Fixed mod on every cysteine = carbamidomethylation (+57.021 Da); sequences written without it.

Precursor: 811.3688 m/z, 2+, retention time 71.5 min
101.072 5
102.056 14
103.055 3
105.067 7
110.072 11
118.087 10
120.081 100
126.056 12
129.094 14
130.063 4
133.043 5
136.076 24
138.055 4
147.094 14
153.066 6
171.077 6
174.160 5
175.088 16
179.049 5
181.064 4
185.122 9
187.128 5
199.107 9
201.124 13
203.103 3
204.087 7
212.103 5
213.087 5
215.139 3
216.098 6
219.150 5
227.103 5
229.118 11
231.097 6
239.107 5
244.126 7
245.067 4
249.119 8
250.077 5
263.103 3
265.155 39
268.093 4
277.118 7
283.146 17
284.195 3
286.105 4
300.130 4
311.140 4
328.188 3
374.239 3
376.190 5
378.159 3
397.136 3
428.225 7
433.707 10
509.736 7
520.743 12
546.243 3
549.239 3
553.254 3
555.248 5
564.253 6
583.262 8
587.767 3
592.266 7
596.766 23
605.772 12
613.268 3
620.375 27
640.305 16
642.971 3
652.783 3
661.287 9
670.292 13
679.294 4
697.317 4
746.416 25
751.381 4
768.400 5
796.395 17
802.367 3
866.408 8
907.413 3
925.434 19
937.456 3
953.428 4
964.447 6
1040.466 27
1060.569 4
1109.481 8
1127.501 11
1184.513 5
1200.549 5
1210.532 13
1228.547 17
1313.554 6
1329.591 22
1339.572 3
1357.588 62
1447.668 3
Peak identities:
ion	m/z
imm. F	120.081
b13	1357.588
y2	265.155
b10	1040.466
a13	1329.591
b9	925.434
b8	796.395
b12	1228.547
b6	640.305
imm. E	102.056
VE-CO internal	201.124
b13-H2O++	670.292
b12-H2O	1210.532
b10++	520.743
b12-H2O++	605.772
b11	1127.501
VE internal	229.118
y1	118.087
b11-H2O	1109.481
a3	244.126
b4	428.225
EF internal	277.118
TE internal	231.097
b11++	564.253
PD internal	213.087
a12	1200.549
a8	768.400
b11-H2O++	555.248
y3-H2O	376.190
b13++	679.294
TE-CO internal	203.103
parent-H2O++	802.367
b13-H2O	1339.572
y13	1447.668
Suggested sequence: SSPRPDGVEDSTEFV [high, 99%]
PTMs: none
Chemical formula: C68H104N18O28
Theoretical neutral mass: 1620.7267 Da
Error: -2.3 ppm
Share of listed intensity explained: 53%
Backbone bonds with an ion: 10 of 14
Protein's organism: Homo sapiens
Precursor neutral mass: 1620.723 Da
Termini: one end was not made by the enzyme
Order not fixed by the main ion series: P3-R4, P5-D6, G7-V8

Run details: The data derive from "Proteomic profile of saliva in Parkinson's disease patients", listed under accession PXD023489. Taxon: Homo sapiens. Sample details: material: saliva. Proteins were subjected to digestion with trypsin. Instrument for these spectra: Q Exactive.